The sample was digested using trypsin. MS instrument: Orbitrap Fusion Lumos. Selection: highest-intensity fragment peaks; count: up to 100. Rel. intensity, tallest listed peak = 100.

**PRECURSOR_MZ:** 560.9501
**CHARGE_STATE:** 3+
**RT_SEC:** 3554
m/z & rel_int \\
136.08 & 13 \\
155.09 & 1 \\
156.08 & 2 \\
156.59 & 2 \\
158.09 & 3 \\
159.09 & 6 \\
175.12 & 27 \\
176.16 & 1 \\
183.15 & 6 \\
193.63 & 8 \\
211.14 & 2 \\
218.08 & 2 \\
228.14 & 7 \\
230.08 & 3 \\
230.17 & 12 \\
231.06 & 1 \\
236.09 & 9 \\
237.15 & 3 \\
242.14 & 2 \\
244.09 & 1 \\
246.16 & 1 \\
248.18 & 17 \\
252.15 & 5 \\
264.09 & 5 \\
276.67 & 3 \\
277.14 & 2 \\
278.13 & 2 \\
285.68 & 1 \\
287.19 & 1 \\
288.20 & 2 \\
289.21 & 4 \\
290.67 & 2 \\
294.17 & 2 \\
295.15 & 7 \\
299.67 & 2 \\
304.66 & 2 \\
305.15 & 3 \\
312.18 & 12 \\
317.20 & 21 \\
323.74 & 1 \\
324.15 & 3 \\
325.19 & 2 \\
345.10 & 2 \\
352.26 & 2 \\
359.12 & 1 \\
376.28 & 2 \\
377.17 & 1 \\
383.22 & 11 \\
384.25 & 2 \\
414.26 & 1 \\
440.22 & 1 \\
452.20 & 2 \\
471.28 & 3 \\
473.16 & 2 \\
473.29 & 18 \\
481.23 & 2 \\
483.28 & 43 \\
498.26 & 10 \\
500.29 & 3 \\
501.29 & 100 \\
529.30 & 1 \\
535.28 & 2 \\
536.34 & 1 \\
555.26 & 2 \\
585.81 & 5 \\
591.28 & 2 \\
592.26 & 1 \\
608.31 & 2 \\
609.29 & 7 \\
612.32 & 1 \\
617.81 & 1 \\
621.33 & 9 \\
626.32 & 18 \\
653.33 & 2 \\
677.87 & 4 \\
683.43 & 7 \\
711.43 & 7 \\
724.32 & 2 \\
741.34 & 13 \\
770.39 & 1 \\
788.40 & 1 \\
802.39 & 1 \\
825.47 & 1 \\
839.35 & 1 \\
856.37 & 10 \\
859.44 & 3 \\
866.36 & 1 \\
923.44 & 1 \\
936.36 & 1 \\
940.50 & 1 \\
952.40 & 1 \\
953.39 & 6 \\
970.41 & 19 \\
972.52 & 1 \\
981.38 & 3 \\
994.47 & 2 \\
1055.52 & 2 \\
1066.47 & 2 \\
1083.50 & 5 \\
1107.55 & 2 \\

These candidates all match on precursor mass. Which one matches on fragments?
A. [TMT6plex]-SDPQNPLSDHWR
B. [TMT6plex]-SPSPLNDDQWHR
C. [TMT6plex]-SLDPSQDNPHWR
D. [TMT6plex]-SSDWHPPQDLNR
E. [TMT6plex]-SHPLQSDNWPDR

Choose B, [TMT6plex]-SPSPLNDDQWHR.

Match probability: 99%
Fragment assignments: y2^2+ = 156.59 | y1-NH3 = 158.09 | immonium W = 159.09 | y1 = 175.12 | PL-CO internal = 183.15 | PL internal = 211.14 | ND internal = 230.08 | cleaved tag = 230.17 | DD internal = 231.06 | DQ internal = 244.09 | a1 = 289.21 | y2-H2O = 294.17 | y2-NH3 = 295.15 | y4-NH3^2+ = 305.15 | y2 = 312.18 | b1 = 317.20 | WH internal = 324.15 | PLN internal = 325.19 | NDD internal = 345.10 | DDQ internal = 359.12 | b2 = 414.26 | PLND internal = 440.22 | QWH internal = 452.20 | NDDQ internal = 473.16 | a3 = 473.29 | y3-NH3 = 481.23 | b3-H2O = 483.28 | y3 = 498.26 | b3 = 501.29 | y4-H2O = 608.31 | y4-NH3 = 609.29 | y4 = 626.32 | a5 = 683.43 | b5 = 711.43 | y5-NH3 = 724.32 | y5 = 741.34 | b6 = 825.47 | y6-NH3 = 839.35 | y6 = 856.37 | b7 = 940.50 | y7-H2O = 952.40 | y7-NH3 = 953.39 | y7 = 970.41 | b8 = 1055.52 | y8-NH3 = 1066.47 | y8 = 1083.50